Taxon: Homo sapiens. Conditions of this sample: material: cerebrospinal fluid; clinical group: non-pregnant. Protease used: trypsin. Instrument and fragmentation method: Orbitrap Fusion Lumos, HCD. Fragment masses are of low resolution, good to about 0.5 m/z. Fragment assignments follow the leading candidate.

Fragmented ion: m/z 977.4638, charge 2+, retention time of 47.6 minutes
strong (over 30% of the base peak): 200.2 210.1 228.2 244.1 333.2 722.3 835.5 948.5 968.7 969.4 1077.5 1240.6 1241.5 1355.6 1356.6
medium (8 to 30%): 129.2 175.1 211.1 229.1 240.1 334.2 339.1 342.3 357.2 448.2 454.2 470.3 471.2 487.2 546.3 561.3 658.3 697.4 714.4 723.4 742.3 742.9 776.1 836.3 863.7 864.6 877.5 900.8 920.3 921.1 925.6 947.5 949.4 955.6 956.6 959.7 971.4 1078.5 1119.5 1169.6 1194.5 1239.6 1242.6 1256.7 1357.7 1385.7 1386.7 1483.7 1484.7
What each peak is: nothing assigned
Call: none found